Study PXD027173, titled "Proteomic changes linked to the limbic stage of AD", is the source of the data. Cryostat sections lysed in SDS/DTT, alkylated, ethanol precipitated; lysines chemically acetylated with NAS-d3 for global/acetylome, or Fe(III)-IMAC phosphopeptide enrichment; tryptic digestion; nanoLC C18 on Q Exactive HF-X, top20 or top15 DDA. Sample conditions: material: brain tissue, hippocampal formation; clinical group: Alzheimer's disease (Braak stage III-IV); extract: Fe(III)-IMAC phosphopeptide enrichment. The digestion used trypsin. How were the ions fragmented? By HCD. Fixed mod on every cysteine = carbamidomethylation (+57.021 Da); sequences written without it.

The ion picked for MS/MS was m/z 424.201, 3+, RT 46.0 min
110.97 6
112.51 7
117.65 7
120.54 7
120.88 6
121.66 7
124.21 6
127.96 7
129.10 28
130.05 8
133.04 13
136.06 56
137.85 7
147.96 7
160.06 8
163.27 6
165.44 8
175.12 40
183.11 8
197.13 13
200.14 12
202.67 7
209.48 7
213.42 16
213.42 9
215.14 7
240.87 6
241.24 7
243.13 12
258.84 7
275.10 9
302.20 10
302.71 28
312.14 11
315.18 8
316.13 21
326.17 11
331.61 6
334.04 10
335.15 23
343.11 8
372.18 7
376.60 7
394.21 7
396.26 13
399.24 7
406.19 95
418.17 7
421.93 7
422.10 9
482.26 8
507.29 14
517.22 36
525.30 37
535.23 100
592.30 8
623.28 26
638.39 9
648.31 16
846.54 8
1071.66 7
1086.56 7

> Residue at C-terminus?
Arginine, written R.

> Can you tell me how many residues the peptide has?
The peptide is 10 residues long.

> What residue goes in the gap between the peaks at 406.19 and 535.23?
The observed gap, 129.04, agrees with the residue mass of glutamate (E), 129.04.

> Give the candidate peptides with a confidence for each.
1. AKT[Phospho]LEIEACR	99%

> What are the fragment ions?
133.04 [immonium C(cam)], 175.12 [y1], 183.11 [b2-NH3], 200.14 [b2], 215.14 [int(LE-CO)], 243.13 [int(LE)], 312.14 [b5²⁺], 335.15 [y2], 372.18 [int(EIE)], 396.26 [b4-H3PO4], 406.19 [y3], 517.22 [y4-H2O], 525.30 [b5-H3PO4], 535.23 [y4], 623.28 [b5], 638.39 [b6-H3PO4], 648.31 [y5]

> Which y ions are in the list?
y1, y2, y3, y4 and y5.

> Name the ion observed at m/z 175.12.
m/z 175.12, ion y1, the last residue (R), charge 1+.

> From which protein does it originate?
Neurofilament light polypeptide (NEFL, P07196), residues 314 to 323.

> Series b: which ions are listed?
b2 and b5.